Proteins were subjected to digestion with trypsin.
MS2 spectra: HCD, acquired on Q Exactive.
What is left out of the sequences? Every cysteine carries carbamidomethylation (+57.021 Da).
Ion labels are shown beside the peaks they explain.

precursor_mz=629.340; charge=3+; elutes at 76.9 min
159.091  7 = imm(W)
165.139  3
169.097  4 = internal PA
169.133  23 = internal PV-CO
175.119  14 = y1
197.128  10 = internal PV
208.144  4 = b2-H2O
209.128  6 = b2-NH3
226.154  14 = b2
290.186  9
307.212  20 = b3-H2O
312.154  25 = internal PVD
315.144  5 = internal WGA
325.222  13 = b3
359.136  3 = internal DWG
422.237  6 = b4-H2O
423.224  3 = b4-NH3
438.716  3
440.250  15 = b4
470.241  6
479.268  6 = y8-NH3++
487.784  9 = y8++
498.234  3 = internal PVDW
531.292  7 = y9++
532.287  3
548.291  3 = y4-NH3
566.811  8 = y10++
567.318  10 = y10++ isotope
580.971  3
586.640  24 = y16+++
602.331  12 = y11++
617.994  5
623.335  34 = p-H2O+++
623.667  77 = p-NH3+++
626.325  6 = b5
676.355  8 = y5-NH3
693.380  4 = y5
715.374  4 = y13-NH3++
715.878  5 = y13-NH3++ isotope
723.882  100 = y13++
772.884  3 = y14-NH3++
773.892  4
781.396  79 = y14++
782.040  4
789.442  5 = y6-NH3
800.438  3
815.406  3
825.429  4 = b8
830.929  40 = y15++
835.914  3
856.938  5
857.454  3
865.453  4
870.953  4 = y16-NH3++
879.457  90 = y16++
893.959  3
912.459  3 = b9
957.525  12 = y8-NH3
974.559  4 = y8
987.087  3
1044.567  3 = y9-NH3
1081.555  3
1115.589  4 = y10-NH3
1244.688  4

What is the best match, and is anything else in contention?
KPVDWGAASPAIQSFRR
Assignment confidence: 99%